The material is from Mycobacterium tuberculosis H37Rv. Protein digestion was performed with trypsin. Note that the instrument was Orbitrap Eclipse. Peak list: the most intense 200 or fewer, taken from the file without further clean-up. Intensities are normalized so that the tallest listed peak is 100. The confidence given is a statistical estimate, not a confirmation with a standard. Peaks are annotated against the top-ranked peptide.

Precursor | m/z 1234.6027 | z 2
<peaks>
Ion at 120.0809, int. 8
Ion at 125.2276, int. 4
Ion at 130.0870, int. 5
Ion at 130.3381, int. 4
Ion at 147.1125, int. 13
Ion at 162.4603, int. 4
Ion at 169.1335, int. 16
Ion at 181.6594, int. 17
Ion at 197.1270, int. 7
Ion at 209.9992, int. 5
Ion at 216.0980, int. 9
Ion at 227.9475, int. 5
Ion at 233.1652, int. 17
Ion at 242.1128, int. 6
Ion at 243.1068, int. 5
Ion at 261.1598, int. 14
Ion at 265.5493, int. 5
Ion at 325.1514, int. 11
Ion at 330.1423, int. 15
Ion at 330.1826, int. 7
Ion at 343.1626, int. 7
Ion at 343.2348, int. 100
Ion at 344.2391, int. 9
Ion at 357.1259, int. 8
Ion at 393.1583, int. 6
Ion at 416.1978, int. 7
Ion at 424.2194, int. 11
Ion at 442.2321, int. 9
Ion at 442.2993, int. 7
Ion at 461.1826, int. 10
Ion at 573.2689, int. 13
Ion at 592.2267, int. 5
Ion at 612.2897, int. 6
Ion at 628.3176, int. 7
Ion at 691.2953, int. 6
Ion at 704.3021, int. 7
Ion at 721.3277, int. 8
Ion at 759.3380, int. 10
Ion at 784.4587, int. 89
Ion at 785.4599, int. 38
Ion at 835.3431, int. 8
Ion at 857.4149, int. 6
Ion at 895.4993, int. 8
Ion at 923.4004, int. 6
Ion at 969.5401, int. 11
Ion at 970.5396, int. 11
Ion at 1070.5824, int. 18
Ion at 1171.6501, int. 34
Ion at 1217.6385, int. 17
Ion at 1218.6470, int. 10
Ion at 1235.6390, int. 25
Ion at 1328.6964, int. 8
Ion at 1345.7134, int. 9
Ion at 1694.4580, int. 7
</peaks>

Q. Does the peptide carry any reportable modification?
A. No modifications to list.

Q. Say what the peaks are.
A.
imm. F: 120.08
y1-17: 130.09
y1: 147.11
int VP-28: 169.13
int VP: 197.13
int SQ: 216.10
a2: 233.17
int PGS: 242.11
int QN: 243.11
b2: 261.16
int SQN: 330.14
b3-18: 330.18
int PGST: 343.16
y3: 343.23
y3 13C: 344.24
int PGSTV: 442.23
y4: 442.30
int SQNM: 461.18
b5-17: 573.27
b6-17: 704.30
b6: 721.33
y8: 784.46
y8 13C: 785.46
b7-17: 835.34
y9-17: 895.50
b8: 923.40
y10: 969.54
y10 13C: 970.54
y11: 1070.58
y12: 1217.64
y12 13C: 1218.65
y13-17: 1328.70
y13: 1345.71

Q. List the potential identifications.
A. FLSQNMMAAEQFTGQPGSTVPVK
Conf.: firm
Alternatives: n/a

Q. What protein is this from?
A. ATP synthase subunit beta (atpD, P9WPU5), residues 422 to 444.

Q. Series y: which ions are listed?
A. y1, y3, y4, y8, y10, y11, y12 and y13.

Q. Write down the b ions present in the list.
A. b2, b6 and b8.

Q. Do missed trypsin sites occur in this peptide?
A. The peptide contains none.